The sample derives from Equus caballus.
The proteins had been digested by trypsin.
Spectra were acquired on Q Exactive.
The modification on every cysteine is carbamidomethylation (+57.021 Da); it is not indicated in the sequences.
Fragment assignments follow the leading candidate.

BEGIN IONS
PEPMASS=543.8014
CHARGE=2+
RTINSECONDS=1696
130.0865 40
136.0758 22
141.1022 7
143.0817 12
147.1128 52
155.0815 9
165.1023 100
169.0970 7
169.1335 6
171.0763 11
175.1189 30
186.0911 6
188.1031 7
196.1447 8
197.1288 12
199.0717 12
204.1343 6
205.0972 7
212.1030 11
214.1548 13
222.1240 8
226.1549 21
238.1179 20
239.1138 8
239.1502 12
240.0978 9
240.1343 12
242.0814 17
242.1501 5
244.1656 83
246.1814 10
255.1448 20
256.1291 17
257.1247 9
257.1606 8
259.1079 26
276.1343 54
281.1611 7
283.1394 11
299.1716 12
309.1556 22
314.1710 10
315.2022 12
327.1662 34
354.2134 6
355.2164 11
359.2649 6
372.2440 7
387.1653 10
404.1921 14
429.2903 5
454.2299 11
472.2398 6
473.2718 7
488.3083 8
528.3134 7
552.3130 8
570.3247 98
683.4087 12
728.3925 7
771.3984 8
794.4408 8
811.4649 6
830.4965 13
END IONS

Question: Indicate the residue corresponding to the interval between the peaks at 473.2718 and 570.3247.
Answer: The peaks are 97.0529 apart, matching proline (P) with residue mass 97.0528.

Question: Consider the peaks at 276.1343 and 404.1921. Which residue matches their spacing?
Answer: Measured gap 128.0578 versus residue mass 128.0586: a match to glutamine (Q).

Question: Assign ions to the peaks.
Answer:
147.1128,y1 +K
244.1656,y2 +P
315.2022,y3 +A
473.2718,y5 +GT
570.3247,y6 +P
683.4087,y7 +I
811.4649,y8 +Q
276.1343,b2 +FQ
404.1921,b3 +Q
130.0865,y1-NH3
226.1549,y2-H2O
552.3130,y6-H2O
794.4408,y8-NH3
259.1079,b2-NH3
387.1653,b3-NH3
238.1179,internal PGT-H2O
256.1291,internal PGT
327.1662,internal PGTA

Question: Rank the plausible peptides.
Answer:
- FQQIPGTAPK (99%)

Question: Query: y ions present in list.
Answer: y1, y2, y3, y5, y6, y7 and y8.

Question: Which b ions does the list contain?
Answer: b2 and b3.

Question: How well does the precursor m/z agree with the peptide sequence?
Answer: The error is +1.2 ppm relative to the theoretical m/z of 543.8007.

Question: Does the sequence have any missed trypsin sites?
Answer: Missed sites: 0.